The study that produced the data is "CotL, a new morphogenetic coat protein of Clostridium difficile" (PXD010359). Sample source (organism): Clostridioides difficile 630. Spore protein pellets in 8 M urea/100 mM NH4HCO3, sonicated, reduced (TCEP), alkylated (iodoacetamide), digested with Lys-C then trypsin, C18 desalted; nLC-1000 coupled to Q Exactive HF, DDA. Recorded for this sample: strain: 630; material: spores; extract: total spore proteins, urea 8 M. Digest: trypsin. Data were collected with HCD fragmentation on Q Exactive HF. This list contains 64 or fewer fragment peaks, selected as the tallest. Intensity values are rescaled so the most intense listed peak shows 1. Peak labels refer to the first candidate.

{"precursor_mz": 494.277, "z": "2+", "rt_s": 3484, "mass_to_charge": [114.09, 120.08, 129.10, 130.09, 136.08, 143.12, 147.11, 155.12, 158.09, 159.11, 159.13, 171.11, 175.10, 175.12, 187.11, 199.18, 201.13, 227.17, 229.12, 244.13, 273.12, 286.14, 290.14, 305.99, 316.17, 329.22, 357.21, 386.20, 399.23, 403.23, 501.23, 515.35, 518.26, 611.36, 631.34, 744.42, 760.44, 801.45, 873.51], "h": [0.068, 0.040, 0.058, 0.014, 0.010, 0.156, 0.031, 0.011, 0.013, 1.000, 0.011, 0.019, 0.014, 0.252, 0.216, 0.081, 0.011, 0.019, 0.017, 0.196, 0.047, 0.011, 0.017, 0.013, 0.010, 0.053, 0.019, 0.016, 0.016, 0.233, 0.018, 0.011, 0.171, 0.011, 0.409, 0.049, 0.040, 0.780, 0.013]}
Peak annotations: y1 +R 175.12, y2 +D 290.14, y3 +I 403.23, y4 +D 518.26, y5 +I 631.34, y5 2+ 316.17, y6 +I 744.42, y7 +G 801.45, b2 +SV 187.11, b3 +G 244.13, b4 +I 357.21, y1-NH3 158.09, y2-NH3 273.12, y3-NH3 386.20, y4-NH3 501.23, a2 159.11, a4 329.22, int GI-CO 143.12, int GI 171.11, int II-CO 199.18, int ID-CO 201.13, int II 227.17, int ID 229.12, int GIID 399.23
Top candidate: SVGIIDIDR
Assignment confidence: firm
Mods: none | Elemental formula: C42H74N12O15 | Monoisotopic mass: 986.5397 Da | Cleavages seen: 7 of 8 | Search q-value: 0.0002 | Organism: Clostridioides difficile | Observed mass: 986.539 Da